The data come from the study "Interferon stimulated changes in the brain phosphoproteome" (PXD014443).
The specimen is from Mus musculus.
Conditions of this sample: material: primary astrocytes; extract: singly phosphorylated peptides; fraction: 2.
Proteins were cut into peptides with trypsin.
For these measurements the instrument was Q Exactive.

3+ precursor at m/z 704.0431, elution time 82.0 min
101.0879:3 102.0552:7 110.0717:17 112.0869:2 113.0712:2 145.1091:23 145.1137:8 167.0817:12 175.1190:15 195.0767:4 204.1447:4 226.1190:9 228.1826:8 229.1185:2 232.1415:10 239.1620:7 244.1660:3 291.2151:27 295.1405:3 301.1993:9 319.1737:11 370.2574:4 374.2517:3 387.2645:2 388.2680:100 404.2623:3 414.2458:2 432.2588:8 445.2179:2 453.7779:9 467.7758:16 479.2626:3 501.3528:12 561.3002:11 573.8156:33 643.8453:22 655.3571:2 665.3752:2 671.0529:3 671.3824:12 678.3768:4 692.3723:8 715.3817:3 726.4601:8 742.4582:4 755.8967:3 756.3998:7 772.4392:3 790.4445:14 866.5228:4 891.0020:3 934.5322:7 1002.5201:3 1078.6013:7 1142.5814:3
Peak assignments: 291.2151 [y1 +K(+144.10)]; 388.2680 [y2 +P]; 501.3528 [y3 +L]; 726.4601 [y5 +PQ]; 232.1415 [b1 +(+144.10)-S]; 319.1737 [b2 +S]; 432.2588 [b3 +I]; 561.3002 [b4 +E]; 467.7758 [b6^2 +TK(+144.10)]; 573.8156 [b8^2 +PD]; 370.2574 [y2-H2O]; 866.5228 [y7-H3PO4]; 1078.6013 [y9-H3PO4]; 891.0020 [y14-H3PO4^2]; 414.2458 [b3-H2O]; 643.8453 [b10-H3PO4^2]; 692.3723 [b11-H3PO4^2]; 756.3998 [b12-H3PO4^2]; 204.1447 [a1]; 404.2623 [a3]; 671.3824 [p-H3PO4^3]; 226.1190 [int. PQ]; 374.2517 [int. TK(+144.10)]; 102.0552 [Imm-E]; 145.1091 [cleaved tag]
Putative peptide: (+144.10)-SSIETK(+144.10)PDAS(+79.97)PQLPK(+144.10)
Conf.: 0.99
Mods: an iTRAQ 4-plex tag on the N-terminus, an iTRAQ 4-plex tag on K6, phosphorylation on S10 and an iTRAQ 4-plex tag on K15
Monoisotopic mass: 2109.1084 Da
Precursor error: -0.5 ppm
Bonds covered: 10 of 14
Source protein: Protein Aster-B (Gramd1b, Q80TI0)
Location: 265-279
Protein's organism: Mus musculus